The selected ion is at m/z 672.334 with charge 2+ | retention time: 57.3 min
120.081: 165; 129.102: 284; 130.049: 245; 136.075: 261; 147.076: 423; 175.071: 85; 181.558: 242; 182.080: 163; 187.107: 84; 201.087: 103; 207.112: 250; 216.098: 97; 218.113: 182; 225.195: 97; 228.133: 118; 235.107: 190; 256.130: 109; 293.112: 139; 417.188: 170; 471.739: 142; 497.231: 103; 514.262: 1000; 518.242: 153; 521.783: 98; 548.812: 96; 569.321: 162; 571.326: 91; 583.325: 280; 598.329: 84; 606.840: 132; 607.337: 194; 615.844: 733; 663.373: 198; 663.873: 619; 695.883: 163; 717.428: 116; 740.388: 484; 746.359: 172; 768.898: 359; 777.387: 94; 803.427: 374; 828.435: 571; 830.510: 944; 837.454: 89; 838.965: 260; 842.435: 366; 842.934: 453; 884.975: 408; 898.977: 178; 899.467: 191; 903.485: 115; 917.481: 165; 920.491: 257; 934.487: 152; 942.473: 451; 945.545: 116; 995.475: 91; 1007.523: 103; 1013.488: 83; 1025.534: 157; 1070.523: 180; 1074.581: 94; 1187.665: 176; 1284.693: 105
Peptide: SSVGAPVEVTHNF
How sure: 95%
Chemical formula: C59H90N16O20
Theoretical neutral mass: 1342.6517 Da
Intensity explained: 15%
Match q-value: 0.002
Species: Homo sapiens
Neutral mass: 1342.653 Da
Termini: one end was not made by the enzyme
Order taken from the database: P6-V7, E8-V9, H11-F13
Annotation:
120.081: 165 <F immonium>; 129.102: 284 <unassigned>; 130.049: 245 <unassigned>; 136.075: 261 <unassigned>; 147.076: 423 <a2>; 175.071: 85 <b2>; 181.558: 242 <unassigned>; 182.080: 163 <unassigned>; 187.107: 84 <unassigned>; 201.087: 103 <unassigned>; 207.112: 250 <unassigned>; 216.098: 97 <unassigned>; 218.113: 182 <unassigned>; 225.195: 97 <unassigned>; 228.133: 118 <unassigned>; 235.107: 190 <unassigned>; 256.130: 109 <b3-H2O>; 293.112: 139 <unassigned>; 417.188: 170 <y3>; 471.739: 142 <y8++>; 497.231: 103 <unassigned>; 514.262: 1000 <unassigned>; 518.242: 153 <y4>; 521.783: 98 <unassigned>; 548.812: 96 <unassigned>; 569.321: 162 <unassigned>; 571.326: 91 <unassigned>; 583.325: 280 <unassigned>; 598.329: 84 <b7>; 606.840: 132 <unassigned>; 607.337: 194 <unassigned>; 615.844: 733 <unassigned>; 663.373: 198 <unassigned>; 663.873: 619 <unassigned>; 695.883: 163 <unassigned>; 717.428: 116 <unassigned>; 740.388: 484 <unassigned>; 746.359: 172 <y6>; 768.898: 359 <unassigned>; 777.387: 94 <unassigned>; 803.427: 374 <unassigned>; 828.435: 571 <unassigned>; 830.510: 944 <unassigned>; 837.454: 89 <unassigned>; 838.965: 260 <unassigned>; 842.435: 366 <unassigned>; 842.934: 453 <unassigned>; 884.975: 408 <unassigned>; 898.977: 178 <unassigned>; 899.467: 191 <unassigned>; 903.485: 115 <unassigned>; 917.481: 165 <unassigned>; 920.491: 257 <unassigned>; 934.487: 152 <unassigned>; 942.473: 451 <y8>; 945.545: 116 <unassigned>; 995.475: 91 <y9-H2O>; 1007.523: 103 <unassigned>; 1013.488: 83 <y9>; 1025.534: 157 <unassigned>; 1070.523: 180 <y10>; 1074.581: 94 <unassigned>; 1187.665: 176 <unassigned>; 1284.693: 105 <unassigned>

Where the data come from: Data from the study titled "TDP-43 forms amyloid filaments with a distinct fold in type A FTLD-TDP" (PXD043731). Sample organism: Homo sapiens. Cleaved with chymotrypsin. MS/MS on Orbitrap Eclipse, fragmentation by HCD.